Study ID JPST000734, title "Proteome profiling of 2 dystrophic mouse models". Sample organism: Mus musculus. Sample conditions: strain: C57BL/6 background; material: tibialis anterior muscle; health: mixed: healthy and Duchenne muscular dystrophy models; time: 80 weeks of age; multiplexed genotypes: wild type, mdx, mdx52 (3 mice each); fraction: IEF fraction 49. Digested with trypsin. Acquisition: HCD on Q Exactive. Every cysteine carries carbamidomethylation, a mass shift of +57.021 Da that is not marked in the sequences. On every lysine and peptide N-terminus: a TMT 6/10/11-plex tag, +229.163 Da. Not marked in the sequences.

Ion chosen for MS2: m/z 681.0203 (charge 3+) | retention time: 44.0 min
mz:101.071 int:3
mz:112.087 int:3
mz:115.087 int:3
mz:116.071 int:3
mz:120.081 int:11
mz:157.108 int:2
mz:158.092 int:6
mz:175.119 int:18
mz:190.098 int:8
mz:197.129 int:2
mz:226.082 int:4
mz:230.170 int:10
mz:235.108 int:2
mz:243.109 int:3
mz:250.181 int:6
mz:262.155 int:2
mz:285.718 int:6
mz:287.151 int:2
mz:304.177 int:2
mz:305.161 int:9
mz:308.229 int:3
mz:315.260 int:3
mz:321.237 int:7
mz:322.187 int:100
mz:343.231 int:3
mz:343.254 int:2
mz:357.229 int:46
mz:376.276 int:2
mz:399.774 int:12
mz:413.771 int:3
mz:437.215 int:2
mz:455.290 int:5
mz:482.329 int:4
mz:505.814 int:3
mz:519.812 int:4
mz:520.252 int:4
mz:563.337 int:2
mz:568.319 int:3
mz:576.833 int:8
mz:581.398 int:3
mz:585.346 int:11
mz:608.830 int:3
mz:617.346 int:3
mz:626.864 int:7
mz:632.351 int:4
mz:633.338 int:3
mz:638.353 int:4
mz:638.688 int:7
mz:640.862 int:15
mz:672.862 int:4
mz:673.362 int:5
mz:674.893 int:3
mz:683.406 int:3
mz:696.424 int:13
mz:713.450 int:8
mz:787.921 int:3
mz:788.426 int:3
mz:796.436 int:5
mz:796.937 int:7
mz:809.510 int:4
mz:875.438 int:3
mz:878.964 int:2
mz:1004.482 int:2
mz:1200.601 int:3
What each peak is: 175.119 is y1 +R | 322.187 is y2 +F | 437.215 is y3 +D | 343.254 is b1 +I | 250.181 is b2^2 +R | 713.450 is b4 +VD | 357.229 is b4^2 | 413.771 is b5^2 +I | 608.830 is b8^2 +M[+15.9949]EN | 672.862 is b9^2 +Q | 157.108 is y1-18 | 158.092 is y1-17 | 304.177 is y2-18 | 305.161 is y2-17 | 520.252 is y4-64 | 633.338 is y5-64 | 875.438 is y7-64 | 1004.482 is y8-64 | 482.329 is b2-17 | 581.398 is b3-17 | 696.424 is b4-17 | 809.510 is b5-17 | 315.260 is a1 | 243.109 is internal NQ | 101.071 is imm(Q) | 112.087 is imm(R-17) | 120.081 is imm(F) | 230.170 is intact tag | 673.362 is b9^2+i
Proposed sequence: IRVDIM[+15.9949]ENQIM[+15.9949]DFR [0.99]
Molecular formula: C84[13C]4H146N23[15N]O27S2
Calculated mass: 2040.0335 Da
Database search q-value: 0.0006
Protein's organism: Mus musculus
Observed mass: 2040.039 Da
Order taken from the database: V3-D4, M6-N8, I10-M11